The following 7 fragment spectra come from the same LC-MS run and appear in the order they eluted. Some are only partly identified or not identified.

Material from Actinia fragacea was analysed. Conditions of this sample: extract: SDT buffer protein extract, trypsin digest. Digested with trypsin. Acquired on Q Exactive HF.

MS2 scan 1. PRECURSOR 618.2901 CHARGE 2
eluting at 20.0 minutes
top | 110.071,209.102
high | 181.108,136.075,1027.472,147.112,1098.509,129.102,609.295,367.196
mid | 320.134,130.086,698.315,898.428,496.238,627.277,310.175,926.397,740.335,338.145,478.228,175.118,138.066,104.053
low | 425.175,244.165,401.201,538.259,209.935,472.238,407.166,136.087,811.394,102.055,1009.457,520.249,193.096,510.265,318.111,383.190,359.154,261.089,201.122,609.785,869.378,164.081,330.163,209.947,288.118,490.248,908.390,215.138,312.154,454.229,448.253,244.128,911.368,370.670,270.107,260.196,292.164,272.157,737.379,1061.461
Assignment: HAESIAMEGYK [high]
Fragment matches: imm(E) at 102.055 | imm(M) at 104.053 | imm(H) at 110.071 | y1-H2O at 129.102 | y1-NH3 at 130.086 | imm(Y) at 136.075 | y1 at 147.112 | a2 at 181.108 | SI internal at 201.122 | b2 at 209.102 | ME internal at 261.089 | AES-H2O internal at 270.107 | SIA internal at 272.157 | AES internal at 288.118 | y2-H2O at 292.164 | y2 at 310.175 | ESI-H2O internal at 312.154 | MEG internal at 318.111 | b3-H2O at 320.134 | ESI internal at 330.163 | b3 at 338.145 | y3 at 367.196 | b7++ at 370.670 | AESI internal at 401.201 | b4-H2O at 407.166 | b4 at 425.175 | y4-H2O at 478.228 | y4 at 496.238 | a5 at 510.265 | b5-H2O at 520.249 | b5 at 538.259 | b6 at 609.295 | y5 at 627.277 | y6 at 698.315 | b7 at 740.335 | y7 at 811.394 | b8 at 869.378 | y8 at 898.428 | b9-H2O at 908.390 | b9 at 926.397 | y9-H2O at 1009.457 | y9 at 1027.472 | y10 at 1098.509

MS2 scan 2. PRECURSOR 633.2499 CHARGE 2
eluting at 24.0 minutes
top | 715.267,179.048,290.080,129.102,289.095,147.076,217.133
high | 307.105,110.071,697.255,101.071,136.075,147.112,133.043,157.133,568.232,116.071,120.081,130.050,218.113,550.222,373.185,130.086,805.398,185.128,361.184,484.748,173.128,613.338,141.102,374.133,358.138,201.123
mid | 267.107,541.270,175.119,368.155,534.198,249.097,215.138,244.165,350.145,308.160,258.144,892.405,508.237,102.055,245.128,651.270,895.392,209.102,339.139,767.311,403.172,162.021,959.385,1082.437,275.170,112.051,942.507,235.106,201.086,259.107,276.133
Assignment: EHTAEM[+15.9949]PFQC[+57.0215] [high]
Fragment matches: imm(Q) at 101.071 | a1 at 102.055 | imm(H) at 110.071 | imm(F) at 120.081 | imm(C(cam)) at 133.043 | y1 at 179.048 | b2-H2O at 249.097 | b2 at 267.107 | y2-H2O at 289.095 | y2-NH3 at 290.080 | y2 at 307.105 | b3-H2O at 350.145 | b6++ at 358.138 | b3 at 368.155 | PFQ internal at 373.185 | EM[+15.9949]P internal at 374.133 | y4-NH3 at 534.198 | b5-H2O at 550.222 | b5 at 568.232 | b6-CH4SO at 651.270 | b6-H2O at 697.255 | b6 at 715.267 | b8-CH4SO at 895.392 | b8 at 959.385

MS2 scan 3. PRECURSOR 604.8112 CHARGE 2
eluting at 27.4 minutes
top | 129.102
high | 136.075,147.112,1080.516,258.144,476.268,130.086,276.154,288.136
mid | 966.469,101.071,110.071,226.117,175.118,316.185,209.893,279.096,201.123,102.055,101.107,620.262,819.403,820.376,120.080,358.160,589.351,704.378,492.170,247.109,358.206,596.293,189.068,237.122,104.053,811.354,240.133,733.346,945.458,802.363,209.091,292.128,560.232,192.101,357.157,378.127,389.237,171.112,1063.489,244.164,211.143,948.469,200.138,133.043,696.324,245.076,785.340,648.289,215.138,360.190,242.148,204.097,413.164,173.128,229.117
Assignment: KNFDDISIEK [high]
Fragment matches: a1 at 101.107 | imm(E) at 102.055 | imm(F) at 120.080 | y1-H2O at 129.102 | y1-NH3 at 130.086 | y1 at 147.112 | b2-NH3 at 226.117 | y2-H2O at 258.144 | y2 at 276.154 | FDD internal at 378.127 | y3 at 389.237 | y4 at 476.268 | NFDD internal at 492.170 | y5 at 589.351 | prec-NH3++ at 596.293 | b5 at 620.262 | y6 at 704.378 | b6 at 733.346 | b7-H2O at 802.363 | y7 at 819.403 | b7 at 820.376 | y8-H2O at 948.469 | y8 at 966.469 | y9-NH3 at 1063.489 | y9 at 1080.516

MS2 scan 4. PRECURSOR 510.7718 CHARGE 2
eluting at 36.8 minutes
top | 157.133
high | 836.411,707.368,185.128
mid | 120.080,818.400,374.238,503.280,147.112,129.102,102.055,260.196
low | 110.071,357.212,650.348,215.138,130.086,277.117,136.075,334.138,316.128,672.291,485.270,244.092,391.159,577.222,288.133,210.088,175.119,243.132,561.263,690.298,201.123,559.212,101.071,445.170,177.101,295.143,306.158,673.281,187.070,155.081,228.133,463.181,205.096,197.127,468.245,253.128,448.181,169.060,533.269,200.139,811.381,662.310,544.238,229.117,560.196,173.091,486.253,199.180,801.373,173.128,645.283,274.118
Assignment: AIEGFENLK [high]
Fragment matches: imm(E) at 102.055 | imm(F) at 120.080 | y1-H2O at 129.102 | y1-NH3 at 130.086 | y1 at 147.112 | a2 at 157.133 | EG-H2O internal at 169.060 | GF-CO internal at 177.101 | b2 at 185.128 | EG internal at 187.070 | NL-CO internal at 200.139 | GF internal at 205.096 | IE-CO internal at 215.138 | NL internal at 228.133 | IE internal at 243.132 | EN internal at 244.092 | y2 at 260.196 | FE internal at 277.117 | EGF-H2O internal at 316.128 | EGF internal at 334.138 | y3-NH3 at 357.212 | y3 at 374.238 | FEN internal at 391.159 | GFEN internal at 448.181 | EGFE internal at 463.181 | y4-H2O at 485.270 | y4-NH3 at 486.253 | y4 at 503.280 | y5 at 650.348 | y6 at 707.368 | y7-H2O at 818.400 | y7 at 836.411

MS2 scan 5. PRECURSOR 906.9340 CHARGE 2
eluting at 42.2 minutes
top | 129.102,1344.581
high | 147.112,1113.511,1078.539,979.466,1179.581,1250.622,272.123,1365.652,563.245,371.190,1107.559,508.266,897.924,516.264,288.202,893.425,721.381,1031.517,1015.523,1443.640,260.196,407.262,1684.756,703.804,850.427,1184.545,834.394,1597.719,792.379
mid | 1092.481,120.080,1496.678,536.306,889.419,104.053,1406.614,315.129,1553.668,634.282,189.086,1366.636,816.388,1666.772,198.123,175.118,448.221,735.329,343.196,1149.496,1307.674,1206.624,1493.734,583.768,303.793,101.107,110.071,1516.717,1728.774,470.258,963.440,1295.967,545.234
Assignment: unknown

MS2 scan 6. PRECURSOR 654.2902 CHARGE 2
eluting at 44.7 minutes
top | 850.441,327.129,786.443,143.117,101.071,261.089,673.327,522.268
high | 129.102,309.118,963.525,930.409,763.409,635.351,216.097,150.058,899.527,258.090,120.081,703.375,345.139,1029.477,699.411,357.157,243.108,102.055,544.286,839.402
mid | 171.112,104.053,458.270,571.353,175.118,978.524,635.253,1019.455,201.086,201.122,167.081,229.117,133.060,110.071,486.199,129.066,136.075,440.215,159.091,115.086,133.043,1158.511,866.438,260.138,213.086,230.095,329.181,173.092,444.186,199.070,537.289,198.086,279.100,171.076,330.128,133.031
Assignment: KTAGWEPC[+57.0215]VEM [high]
Fragment matches: imm(E) at 102.055 | imm(M) at 104.053 | imm(C(cam)) at 133.043 | y1 at 150.058 | imm(W) at 159.091 | y2-H2O at 261.089 | y2 at 279.100 | b5 at 544.286 | y5 at 635.253 | b6 at 673.327 | b8 at 930.409 | b9 at 1029.477 | b10 at 1158.511

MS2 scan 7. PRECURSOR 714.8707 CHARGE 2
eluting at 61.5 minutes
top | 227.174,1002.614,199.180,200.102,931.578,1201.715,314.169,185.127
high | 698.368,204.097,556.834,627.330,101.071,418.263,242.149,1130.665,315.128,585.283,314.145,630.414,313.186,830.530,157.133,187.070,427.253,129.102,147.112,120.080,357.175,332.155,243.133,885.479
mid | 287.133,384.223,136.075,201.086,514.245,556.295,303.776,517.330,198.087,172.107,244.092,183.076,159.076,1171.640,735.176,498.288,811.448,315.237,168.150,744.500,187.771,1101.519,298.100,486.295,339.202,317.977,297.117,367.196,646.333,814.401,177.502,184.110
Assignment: IAELEAALQSAQNA [high]
Fragment matches: imm(Q) at 101.071 | a2 at 157.133 | b2 at 185.127 | y2-NH3 at 187.070 | y2 at 204.097 | QSA internal at 287.133 | ALQ internal at 313.186 | y3-H2O at 314.145 | b3 at 314.169 | y3-NH3 at 315.128 | y3 at 332.155 | AALQ internal at 384.223 | b4 at 427.253 | b5 at 556.295 | b6 at 627.330 | b7 at 698.368 | b8 at 811.448